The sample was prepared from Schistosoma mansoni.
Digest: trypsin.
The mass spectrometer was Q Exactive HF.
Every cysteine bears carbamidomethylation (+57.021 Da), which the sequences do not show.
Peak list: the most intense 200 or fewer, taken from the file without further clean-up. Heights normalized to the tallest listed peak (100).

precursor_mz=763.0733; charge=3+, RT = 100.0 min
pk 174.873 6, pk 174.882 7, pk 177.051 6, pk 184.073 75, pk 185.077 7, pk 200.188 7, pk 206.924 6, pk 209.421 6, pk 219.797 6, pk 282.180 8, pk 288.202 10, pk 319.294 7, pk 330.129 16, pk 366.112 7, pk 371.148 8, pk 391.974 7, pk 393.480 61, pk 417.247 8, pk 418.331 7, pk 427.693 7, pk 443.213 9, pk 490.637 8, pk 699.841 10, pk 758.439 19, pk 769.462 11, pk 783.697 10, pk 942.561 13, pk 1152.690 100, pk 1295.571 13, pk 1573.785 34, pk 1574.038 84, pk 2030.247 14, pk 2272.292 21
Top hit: [+42.0106]-TADLTDESLFPIAILIDELR
Confidence in the match: 0.90
Mods: acetylation on the N-terminus
Mass error: -0.6 ppm
Share of listed intensity explained: 30%
Bonds covered: 7 of 19
Order taken from the database: T1-D3, T5-F10, P11-I12, A13-I14, L15-D17, L19-R20
Assigned peaks: PIA internal 282.180, y2 288.202, b3 330.129, y3 417.247, b4 443.213, y6 758.439, y8 942.561, y10 1152.690